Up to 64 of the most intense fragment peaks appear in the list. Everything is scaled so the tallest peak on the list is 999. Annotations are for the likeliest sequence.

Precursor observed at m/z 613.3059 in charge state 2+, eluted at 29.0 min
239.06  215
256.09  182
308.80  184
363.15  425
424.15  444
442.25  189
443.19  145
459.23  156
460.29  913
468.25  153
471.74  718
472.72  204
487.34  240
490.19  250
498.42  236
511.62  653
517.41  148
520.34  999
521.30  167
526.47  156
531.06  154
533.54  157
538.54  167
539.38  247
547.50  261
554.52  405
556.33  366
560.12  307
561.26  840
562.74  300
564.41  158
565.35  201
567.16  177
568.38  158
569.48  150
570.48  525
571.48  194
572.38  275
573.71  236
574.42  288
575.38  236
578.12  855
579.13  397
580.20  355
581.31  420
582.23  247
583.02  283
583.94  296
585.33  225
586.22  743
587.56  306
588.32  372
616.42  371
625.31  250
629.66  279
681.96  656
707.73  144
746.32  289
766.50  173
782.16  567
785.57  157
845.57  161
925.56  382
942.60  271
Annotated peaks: 363.15: y3+, 460.29: y4+, 616.42: y5+, 308.80: y5++, 942.60: y8+, 471.74: y8++, 520.34: y9++, 766.50: b6+, 442.25: y4-H2O+, 256.09: a2+, 845.57: y7+ or b7-H2O+
Ranking:
#1 WPPNDRPSTR	99%
PTMs: none
Elemental formula: C53H80N18O16
Calculated mass: 1224.6000 Da
Precursor error: -2.2 ppm
Matched intensity: 22%
Order taken from the database: P3-D5, S8-R10

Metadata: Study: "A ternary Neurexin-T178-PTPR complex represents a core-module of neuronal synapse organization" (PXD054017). Organisms in this study: Mus musculus and Rattus norvegicus. The sample: material: brain membrane fraction; treatment: affinity purification with anti-NRX1-3; method: Orbitrap Elite, CID top10. enzyme=trypsin. Fragmentation | CID. Fragment m/z values are accurate only to about 0.5.